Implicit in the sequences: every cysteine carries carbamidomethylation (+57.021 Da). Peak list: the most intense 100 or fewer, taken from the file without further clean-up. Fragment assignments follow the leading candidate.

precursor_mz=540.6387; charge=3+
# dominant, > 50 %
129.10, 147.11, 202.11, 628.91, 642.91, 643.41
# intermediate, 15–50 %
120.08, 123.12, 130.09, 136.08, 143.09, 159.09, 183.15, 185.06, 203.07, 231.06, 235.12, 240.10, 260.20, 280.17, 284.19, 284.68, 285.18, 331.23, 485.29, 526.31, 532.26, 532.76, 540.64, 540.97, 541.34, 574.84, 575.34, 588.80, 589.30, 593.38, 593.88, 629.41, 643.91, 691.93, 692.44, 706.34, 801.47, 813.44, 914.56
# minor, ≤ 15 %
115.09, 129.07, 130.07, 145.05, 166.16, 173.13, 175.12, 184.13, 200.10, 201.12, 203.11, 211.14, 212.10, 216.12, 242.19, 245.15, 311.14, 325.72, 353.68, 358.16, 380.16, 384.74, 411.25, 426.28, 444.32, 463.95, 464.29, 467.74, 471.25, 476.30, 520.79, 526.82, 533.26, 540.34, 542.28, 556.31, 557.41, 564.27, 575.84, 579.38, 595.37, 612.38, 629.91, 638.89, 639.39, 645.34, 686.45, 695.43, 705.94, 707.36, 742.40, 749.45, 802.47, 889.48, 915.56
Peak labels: 147.11 = y1+ +K, 260.20 = y2+ +L, 331.23 = y3+ +A, 444.32 = y4+ +L, 557.41 = y5+ +L, 686.45 = y6+ +E, 801.47 = y7+ +D, 914.56 = y8+ +I, 526.31 = y9++ +H, 574.84 = y10++ +P, 638.89 = y11++ +K, 695.43 = y12++ +L, 463.95 = y12+++, 231.06 = b2+ +DD, 353.68 = b6++, 467.74 = b8++ +ID, 532.26 = b9++ +E, 588.80 = b10++ +L, 645.34 = b11++ +L, 129.10 = y1-H2O+, 130.09 = y1-NH3+, 242.19 = y2-H2O+, 203.07 = a2+, 540.64 = precursor+++, 358.16 = internal-IDE, 471.25 = internal-IDEL, 476.30 = internal-LKPH, 464.29 = y12+++ M+1, 526.82 = y9++ M+1, 532.76 = b9++ M+1, 533.26 = b9++ M+2, 540.97 = precursor+++ M+1, 575.34 = y10++ M+1, 575.84 = y10++ M+2, 589.30 = b10++ M+1, 639.39 = y11++ M+1, 802.47 = y7+ M+1, 915.56 = y8+ M+1
ID: DDLKPHIDELLALK, 99%
Modified residues: none | Calculated mass: 1618.8930 Da | Share of listed intensity explained: 40% | Organism: Ectocarpus siliculosus

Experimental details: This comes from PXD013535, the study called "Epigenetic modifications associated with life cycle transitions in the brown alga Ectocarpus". Taxonomy: Ectocarpus siliculosus. Conditions of this sample: strain: Ec32; material: histones from isolated nuclei; extract: acid-extracted histones, SDS-PAGE gel band, protease digest. enzyme=trypsin. The mass spectrometer used was Q Exactive HF-X, with HCD as the fragmentation method.